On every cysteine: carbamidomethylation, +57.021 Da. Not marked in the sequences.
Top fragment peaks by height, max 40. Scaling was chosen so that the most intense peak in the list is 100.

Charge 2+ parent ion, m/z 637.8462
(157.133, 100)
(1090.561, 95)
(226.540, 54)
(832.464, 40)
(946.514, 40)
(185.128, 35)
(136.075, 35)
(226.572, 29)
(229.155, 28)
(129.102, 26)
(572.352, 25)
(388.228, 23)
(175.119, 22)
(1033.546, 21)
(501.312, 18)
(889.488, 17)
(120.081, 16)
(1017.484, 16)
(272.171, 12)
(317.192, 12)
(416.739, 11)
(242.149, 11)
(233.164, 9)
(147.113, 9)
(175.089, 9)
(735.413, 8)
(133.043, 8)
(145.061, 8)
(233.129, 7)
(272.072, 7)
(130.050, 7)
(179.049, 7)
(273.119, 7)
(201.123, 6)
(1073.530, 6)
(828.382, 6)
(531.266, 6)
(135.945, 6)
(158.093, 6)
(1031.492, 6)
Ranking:
* AIGSGGPYALAAAR, 99%
PTMs: none
Molecular formula: C56H91N17O17
Monoisotopic mass: 1273.6779 Da
Bond coverage: 11 of 13
Protein's organism: Fervidobacterium changbaicum
Precursor neutral mass: 1273.678 Da
Peptide ends: one end was not made by the enzyme
Stretches of unproven order: A1-I2
Ions assigned: 157.133 = a(2), 1090.561 = y(12), 832.464 = y(8), 946.514 = y(10), 185.128 = b(2), 136.075 = Y immonium, 572.352 = y(6), 388.228 = y(4), 175.119 = y(1), 1033.546 = y(11), 501.312 = y(5), 889.488 = y(9), 317.192 = y(3), 416.739 = y(8)^2, 242.149 = b(3), 735.413 = y(7), 145.061 = int GS, 1073.530 = y(12)-17, 158.093 = y(1)-17

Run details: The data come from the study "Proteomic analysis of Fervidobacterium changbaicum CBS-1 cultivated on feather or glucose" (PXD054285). Sample from Fervidobacterium changbaicum. Experimental condition: strain: CBS-1; genome: CP026721. enzyme=trypsin. The experiment used Orbitrap Exploris 480 as its mass spectrometer.